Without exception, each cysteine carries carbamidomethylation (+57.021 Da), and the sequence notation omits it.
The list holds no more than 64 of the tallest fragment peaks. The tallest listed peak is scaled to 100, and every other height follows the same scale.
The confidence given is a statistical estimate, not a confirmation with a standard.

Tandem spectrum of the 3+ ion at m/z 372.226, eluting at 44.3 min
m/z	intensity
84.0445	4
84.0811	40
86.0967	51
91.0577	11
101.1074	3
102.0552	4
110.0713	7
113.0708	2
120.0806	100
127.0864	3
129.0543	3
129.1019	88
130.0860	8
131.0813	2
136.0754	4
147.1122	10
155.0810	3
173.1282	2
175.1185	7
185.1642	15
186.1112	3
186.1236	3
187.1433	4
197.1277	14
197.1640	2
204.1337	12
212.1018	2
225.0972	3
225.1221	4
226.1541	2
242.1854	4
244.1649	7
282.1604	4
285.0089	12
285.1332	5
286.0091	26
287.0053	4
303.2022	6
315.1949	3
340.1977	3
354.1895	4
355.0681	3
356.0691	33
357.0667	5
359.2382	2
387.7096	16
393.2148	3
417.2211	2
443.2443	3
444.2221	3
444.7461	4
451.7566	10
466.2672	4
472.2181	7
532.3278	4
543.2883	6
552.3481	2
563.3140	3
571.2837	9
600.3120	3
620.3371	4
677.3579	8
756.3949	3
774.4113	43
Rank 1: VIKPGGPYVGK
ID confidence: 0.99
Monoisotopic mass: 1113.6546 Da; Matched intensity: 54%; Bond coverage: 9 of 10; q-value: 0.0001; Source protein: RNA polymerase II elongation factor ELL2 (Ell2, Q3UKU1); Taxon: Mus musculus; Order not shown by the fragments: V1-I2
Fragment matches: 84.08 [immonium K-NH3], 86.10 [immonium L/I], 101.11 [immonium K], 129.10 [y(1)-H2O], 130.09 [y(1)-NH3], 136.08 [immonium Y], 147.11 [y(1)], 185.16 [a(2)], 186.12 [y(2)-H2O], 204.13 [y(2)], 212.10 [internal-PGG], 225.12 [y(4)-NH3++], 282.16 [y(5)++], 303.20 [y(3)], 340.20 [internal-KPGG], 387.71 [y(8)++], 443.24 [y(9)-NH3++], 451.76 [y(9)++], 466.27 [y(4)], 472.22 [internal-PGGPY], 552.35 [b(6)], 563.31 [y(5)], 571.28 [internal-PGGPYV], 620.34 [y(6)], 677.36 [y(7)], 774.41 [y(8)]

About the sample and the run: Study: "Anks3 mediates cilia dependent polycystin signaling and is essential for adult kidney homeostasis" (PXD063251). Sample from Mus musculus. enzyme=trypsin. The peptides were measured on Q Exactive Plus.